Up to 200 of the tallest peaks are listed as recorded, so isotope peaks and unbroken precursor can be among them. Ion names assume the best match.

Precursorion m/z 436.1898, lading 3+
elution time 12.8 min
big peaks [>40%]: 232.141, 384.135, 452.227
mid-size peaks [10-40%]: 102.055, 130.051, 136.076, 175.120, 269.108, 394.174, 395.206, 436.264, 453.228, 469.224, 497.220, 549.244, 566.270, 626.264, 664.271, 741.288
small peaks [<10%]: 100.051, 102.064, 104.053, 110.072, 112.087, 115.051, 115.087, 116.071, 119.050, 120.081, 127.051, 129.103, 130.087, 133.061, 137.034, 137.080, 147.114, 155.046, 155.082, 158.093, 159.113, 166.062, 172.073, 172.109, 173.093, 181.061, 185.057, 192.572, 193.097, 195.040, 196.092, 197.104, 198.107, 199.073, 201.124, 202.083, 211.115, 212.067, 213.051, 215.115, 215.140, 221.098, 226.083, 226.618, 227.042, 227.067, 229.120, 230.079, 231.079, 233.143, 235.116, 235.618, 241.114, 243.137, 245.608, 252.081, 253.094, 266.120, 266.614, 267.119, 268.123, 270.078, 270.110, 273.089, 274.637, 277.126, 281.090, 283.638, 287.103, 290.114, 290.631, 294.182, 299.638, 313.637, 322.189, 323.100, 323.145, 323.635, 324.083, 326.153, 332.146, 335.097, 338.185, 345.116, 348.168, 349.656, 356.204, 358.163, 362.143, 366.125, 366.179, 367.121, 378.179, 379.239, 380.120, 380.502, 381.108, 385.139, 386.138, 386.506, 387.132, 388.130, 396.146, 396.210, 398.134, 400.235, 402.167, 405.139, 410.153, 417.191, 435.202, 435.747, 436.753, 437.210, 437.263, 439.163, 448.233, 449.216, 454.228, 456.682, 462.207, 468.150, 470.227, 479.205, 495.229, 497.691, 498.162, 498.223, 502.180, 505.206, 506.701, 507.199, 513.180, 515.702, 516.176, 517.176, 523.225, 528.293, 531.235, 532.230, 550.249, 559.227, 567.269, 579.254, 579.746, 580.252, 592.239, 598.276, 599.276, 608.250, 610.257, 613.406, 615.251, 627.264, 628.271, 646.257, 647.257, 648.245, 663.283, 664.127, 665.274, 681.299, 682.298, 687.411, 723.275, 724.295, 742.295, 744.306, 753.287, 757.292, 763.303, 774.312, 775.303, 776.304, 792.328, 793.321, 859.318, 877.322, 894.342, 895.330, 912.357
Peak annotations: 102.055 E immonium, 104.053 M immonium, 110.072 H immonium, 112.087 R-17 immonium, 136.076 Y immonium, 137.080 Y immonium isotope, 158.093 y1-17, 172.073 internal-NG, 175.120 y1, 192.572 b3^2, 198.107 y3^2, 201.124 internal-DL-28, 202.083 internal-DN-28, 215.115 y2-17, 215.140 internal-LE-28, 226.618 y4^2, 229.120 internal-DL, 230.079 internal-DN, 232.141 y2, 233.143 y2 isotope, 241.114 a2, 243.137 internal-LE, 253.094 internal-HD, 269.108 b2, 270.110 b2 isotope, 283.638 y5^2, 313.637 b5^2, 332.146 y6-18^2, 358.163 internal-DLE, 362.143 b6-18^2, 366.125 b3-18, 366.179 internal-HDL, 378.179 y3-17, 384.135 b3, 385.139 b3 isotope, 395.206 y3, 396.210 y3 isotope, 452.227 y4, 453.228 y4 isotope, 454.228 y4 2nd isotope, 456.682 b8^2, 469.224 a4, 470.227 a4 isotope, 479.205 b4-18, 497.220 b4, 498.223 b4 isotope, 549.244 y5-17, 550.249 y5-17 isotope, 566.270 y5, 567.269 y5 isotope, 579.254 y10-18^2, 579.746 y10-17^2, 580.252 y10-17^2 isotope, 608.250 b5-18, 626.264 b5, 627.264 b5 isotope, 628.271 b5 2nd isotope, 663.283 y6-18, 664.271 y6-17, 665.274 y6-17 isotope, 681.299 y6, 682.298 y6 isotope, 723.275 b6-18, 741.288 b6, 742.295 b6 isotope, 792.328 y7-18, 793.321 y7-17, 894.342 b8-18, 895.330 b8-17, 912.357 b8
First choice: MHDLEDNGYGR (prob. 99%)
Formula: C53H79N17O20S; Calculated mass: 1305.5408 Da; Error: +5.2 ppm; Backbone bonds with an ion: 9 of 10; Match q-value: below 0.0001; From protein: F420-dependent formate dehydrogenase 1 subunit beta (fdhB1, Q6LXQ2); Residues: 172-182; Taxon: Methanococcus maripaludis

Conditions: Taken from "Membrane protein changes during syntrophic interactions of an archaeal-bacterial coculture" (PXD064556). Organisms in this study: Nitratidesulfovibrio vulgaris str. Hildenborough and Methanococcus maripaludis S2. Sample conditions: material: whole cells; medium: CCMA medium, anaerobic, 37 °C; time: stationary phase. Enzyme: trypsin. Spectra from Orbitrap Exploris 480, fragmentation method HCD.